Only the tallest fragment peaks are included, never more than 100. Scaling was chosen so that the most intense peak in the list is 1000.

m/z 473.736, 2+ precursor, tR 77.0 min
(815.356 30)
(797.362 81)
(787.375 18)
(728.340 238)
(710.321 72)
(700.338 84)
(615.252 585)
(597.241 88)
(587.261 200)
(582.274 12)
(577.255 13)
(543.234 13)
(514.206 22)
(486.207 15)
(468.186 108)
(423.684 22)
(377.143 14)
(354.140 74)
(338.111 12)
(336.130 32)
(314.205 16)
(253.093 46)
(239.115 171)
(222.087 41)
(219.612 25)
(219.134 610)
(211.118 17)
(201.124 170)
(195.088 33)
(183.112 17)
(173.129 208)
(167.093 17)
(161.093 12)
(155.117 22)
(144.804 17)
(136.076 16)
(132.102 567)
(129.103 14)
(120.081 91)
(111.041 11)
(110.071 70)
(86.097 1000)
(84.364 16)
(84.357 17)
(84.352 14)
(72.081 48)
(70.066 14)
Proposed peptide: THDGGFLSL
Probability correct: 0.99
Matched intensity: 87%
Organism: Homo sapiens
Neutral mass: 945.457 Da
Peak assignments: 86.097 L/I immonium, 110.071 H immonium, 120.081 F immonium, 132.102 y1, 201.124 y2-H2O, 211.118 a2, 219.134 y2, 239.115 b2, 253.093 internal HD, 314.205 y3-H2O, 336.130 b3-H2O, 354.140 b3, 377.143 internal DGGF, 468.186 b5, 587.261 a6, 597.241 b6-H2O, 615.252 b6, 700.338 a7, 710.321 b7-H2O, 728.340 b7, 787.375 a8, 797.362 b8-H2O, 815.356 b8

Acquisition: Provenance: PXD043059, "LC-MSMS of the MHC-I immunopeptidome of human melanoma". The sample comes from Homo sapiens. Enzyme: none (no digestion step). Instrument = orbitrap.